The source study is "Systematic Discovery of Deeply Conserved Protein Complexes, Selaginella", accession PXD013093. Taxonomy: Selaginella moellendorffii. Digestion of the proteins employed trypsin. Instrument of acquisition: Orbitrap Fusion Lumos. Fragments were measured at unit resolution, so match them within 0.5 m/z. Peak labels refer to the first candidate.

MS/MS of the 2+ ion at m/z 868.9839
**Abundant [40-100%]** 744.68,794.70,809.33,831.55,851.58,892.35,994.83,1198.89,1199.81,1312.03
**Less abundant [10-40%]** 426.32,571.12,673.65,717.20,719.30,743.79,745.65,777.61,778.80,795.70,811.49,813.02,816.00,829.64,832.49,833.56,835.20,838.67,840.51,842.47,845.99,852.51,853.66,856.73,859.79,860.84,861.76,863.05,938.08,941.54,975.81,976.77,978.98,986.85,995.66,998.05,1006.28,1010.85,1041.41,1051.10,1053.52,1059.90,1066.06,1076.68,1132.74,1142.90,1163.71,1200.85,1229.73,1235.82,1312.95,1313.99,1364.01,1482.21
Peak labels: 673.65 is y6; 744.68 is y7; 831.55 is y8; 994.83 is y9; 1198.89 is y11; 1312.03 is y12; 1482.21 is y14; 426.32 is b5; 743.79 is b8; 1364.01 is b14; 975.81 is b10-18; 745.65 is y7 M+1; 832.49 is y8 M+1; 995.66 is y9 M+1; 1199.81 is y11 M+1; 1312.95 is y12 M+1
What it could be:
  IAAAVLGFYSAGIENLK (confidence 99%)
Mods: none; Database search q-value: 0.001; Residues the ladder does not order: I1-A3, A4-V5, G7-F8, G12-E14, N15-K17